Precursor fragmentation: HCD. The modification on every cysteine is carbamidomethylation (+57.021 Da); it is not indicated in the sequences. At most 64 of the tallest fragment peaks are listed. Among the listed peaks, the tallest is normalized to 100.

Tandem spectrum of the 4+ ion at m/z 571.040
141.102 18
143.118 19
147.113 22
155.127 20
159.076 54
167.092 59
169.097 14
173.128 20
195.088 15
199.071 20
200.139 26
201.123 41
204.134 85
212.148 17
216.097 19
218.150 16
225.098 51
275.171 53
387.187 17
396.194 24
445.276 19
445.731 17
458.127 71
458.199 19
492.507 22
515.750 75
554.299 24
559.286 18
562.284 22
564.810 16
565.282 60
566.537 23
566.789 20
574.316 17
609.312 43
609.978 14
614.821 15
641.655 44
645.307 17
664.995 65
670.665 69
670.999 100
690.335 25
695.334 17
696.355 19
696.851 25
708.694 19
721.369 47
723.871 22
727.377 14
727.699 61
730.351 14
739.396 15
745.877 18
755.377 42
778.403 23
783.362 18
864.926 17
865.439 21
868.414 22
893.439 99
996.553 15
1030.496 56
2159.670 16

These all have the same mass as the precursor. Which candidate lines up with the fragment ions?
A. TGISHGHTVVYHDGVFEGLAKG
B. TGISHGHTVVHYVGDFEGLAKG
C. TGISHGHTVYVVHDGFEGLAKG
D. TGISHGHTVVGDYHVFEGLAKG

Candidate C, TGISHGHTVYVVHDGFEGLAKG. Matched b and y ions per candidate: 16 for A, 15 for B, 20 for C and 15 for D.

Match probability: 99%
Assignments: 159.076 -> b2, 167.092 -> internal HG-CO, 173.128 -> internal IS-CO, 195.088 -> internal HG, 200.139 -> internal AK, 201.123 -> internal IS, 204.134 -> y2, 225.098 -> internal SH, 275.171 -> y3, 387.187 -> b8-H2O^2, 396.194 -> b8^2, 445.276 -> y5, 445.731 -> b9^2, 515.750 -> y10^2, 565.282 -> y11^2, 566.537 -> p-H2O^4, 566.789 -> p-NH3^4, 574.316 -> y6, 614.821 -> y12^2, 641.655 -> y18^3, 670.665 -> y19^3, 670.999 -> y19^3 iso1, 690.335 -> b7, 696.355 -> y13^2, 696.851 -> y13^2 iso1, 727.377 -> y21^3, 745.877 -> y14^2, 778.403 -> y8, 864.926 -> y16^2, 893.439 -> y9, 1030.496 -> y10